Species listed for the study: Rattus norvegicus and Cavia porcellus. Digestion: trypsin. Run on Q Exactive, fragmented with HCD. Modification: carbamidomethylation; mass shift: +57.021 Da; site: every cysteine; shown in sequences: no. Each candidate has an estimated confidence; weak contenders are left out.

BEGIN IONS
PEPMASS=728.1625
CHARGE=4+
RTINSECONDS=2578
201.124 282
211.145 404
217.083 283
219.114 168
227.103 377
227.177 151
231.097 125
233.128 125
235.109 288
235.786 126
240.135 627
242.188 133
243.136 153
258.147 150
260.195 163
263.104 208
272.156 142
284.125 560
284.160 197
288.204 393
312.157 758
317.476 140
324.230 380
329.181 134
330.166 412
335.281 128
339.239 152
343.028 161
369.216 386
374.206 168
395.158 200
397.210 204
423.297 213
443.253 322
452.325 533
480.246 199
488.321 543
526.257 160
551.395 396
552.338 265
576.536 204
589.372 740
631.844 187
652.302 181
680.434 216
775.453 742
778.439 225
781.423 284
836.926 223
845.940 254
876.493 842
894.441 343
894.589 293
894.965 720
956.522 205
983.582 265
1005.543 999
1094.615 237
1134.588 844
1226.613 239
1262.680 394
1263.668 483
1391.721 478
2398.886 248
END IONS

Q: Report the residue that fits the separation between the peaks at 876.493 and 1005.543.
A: Difference 129.050, in line with glutamate (E) (residue mass 129.043).

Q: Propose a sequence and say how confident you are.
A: DTIIKPLLVEPEGIEKEETWTSLIR (almost certain)

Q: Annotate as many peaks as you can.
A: 288.20 -> y2 | 488.32 -> y4 | 589.37 -> y5 | 775.45 -> y6 | 876.49 -> y7 | 1005.54 -> y8 | 1134.59 -> y9 | 1262.68 -> y10 | 631.84 -> y10++ | 1391.72 -> y11 | 781.42 -> y13++ | 845.94 -> y14++ | 217.08 -> b2 | 330.17 -> b3 | 443.25 -> b4 | 836.93 -> y14-H2O++ | 312.16 -> b3-H2O | 201.12 -> int(SL) | 211.15 -> int(PL) | 227.10 -> int(EP) | 227.18 -> int(II) | 231.10 -> int(ET) | 240.14 -> int(EK-H2O) | 242.19 -> int(IK) | 243.14 -> int(IE) | 258.15 -> int(EK) | 284.13 -> int(PEG) | 324.23 -> int(PLL) | 339.24 -> int(IKP) | 397.21 -> int(PEGI) | 423.30 -> int(PLLV) | 452.33 -> int(IIKP) | 526.26 -> int(PEGIE) | 552.34 -> int(PLLVE)

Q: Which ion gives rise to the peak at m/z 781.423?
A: m/z 781.423 = y13++; the last 13 residues (GIEKEETWTSLIR), charge 2+.

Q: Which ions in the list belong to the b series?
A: b2, b3 and b4.

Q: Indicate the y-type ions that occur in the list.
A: y2, y4, y5, y6, y7, y8, y9, y10, y11, y13 and y14.

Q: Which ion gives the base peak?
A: Identity of m/z 1005.543: y8 - the last 8 residues (ETWTSLIR), charge 1+.